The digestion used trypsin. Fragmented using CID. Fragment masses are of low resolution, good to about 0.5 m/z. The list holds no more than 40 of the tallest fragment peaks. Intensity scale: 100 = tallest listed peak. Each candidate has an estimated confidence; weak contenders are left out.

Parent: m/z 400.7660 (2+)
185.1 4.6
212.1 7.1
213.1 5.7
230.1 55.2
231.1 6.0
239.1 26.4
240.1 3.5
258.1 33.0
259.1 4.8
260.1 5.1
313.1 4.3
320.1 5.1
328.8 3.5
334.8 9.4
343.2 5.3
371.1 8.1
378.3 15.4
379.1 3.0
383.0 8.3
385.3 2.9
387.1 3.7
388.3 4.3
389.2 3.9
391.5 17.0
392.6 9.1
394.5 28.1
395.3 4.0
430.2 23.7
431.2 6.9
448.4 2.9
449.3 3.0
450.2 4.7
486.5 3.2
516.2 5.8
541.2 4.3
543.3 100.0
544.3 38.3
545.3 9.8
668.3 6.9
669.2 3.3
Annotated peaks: 260.1 = y2 +LK; 430.2 = y4 +GL; 543.3 = y5 +L; 258.1 = b2 +(cam)-SI; 371.1 = b3 +L; 541.2 = b5 +GL; 230.1 = a2; 343.2 = a3; 391.5 = precursor-H2O^2; 431.2 = y4 13C; 544.3 = y5 13C
Hits:
- (cam)-SILGLLK (prob. 10%)
- (cam)-SLLGLIK (prob. 10%)
- (cam)-SLLGLLK (prob. 10%)
- (cam)-SILGILK (prob. 10%)
These differ only by I and L, which have the same mass.